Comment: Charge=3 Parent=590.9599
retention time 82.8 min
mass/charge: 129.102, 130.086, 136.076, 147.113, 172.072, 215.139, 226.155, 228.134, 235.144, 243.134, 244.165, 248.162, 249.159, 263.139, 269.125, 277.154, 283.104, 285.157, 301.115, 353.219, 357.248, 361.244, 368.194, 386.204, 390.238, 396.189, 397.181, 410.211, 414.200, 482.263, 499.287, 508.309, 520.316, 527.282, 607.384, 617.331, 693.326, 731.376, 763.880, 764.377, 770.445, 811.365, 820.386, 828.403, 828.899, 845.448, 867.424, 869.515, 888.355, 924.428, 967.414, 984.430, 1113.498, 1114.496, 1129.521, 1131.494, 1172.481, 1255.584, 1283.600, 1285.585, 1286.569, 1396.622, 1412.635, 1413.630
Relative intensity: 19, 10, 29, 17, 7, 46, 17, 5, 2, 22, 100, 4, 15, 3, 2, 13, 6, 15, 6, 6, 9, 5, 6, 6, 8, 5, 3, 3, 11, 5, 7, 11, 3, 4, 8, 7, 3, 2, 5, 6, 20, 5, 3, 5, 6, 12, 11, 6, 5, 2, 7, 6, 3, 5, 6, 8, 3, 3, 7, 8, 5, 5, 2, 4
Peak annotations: 147.113 y_1; 244.165 y_2; 357.248 y_3; 520.316 y_4; 845.448 y_7; 984.430 y_8; 1131.494 y_9; 243.134 b_2; 414.200 b_4; 527.282 b_5; 129.102 y_1-18; 130.086 y_1-17; 226.155 y_2-18; 617.331 y_5-17; 731.376 y_6-17; 967.414 y_8-17; 1113.498 y_9-18; 1114.496 y_9-17; 820.386 y_14-18^2+; 396.189 b_4-18; 1396.622 b_12-18; 215.139 a_2; 386.204 a_4; 499.287 a_5; 172.072 internal-GN; 228.134 internal-NL; 249.159 internal-YL-28; 277.154 internal-YL; 283.104 internal-EGN-18; 285.157 internal-GNL; 301.115 internal-EGN; 136.076 immonium Y
Putative peptide: IEGNLIFDPNNYLPK, carrying an aluminium ion in place of three protons (+23.958 Da) at an undetermined site (0.90)
Protein match: Apolipoprotein B-100 (APOB, P04114)
Protein positions: 655-669
Organism: Homo sapiens
Precursor neutral mass: 1769.858 Da

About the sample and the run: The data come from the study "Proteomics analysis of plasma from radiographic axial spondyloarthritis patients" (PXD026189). The sample was taken from Homo sapiens. The sample: material: depleted plasma; time: baseline; treatment: none (pre-treatment); clinical group: axial spondyloarthritis, responder. Proteolysis: trypsin. What were the spectra measured on? Q Exactive HF.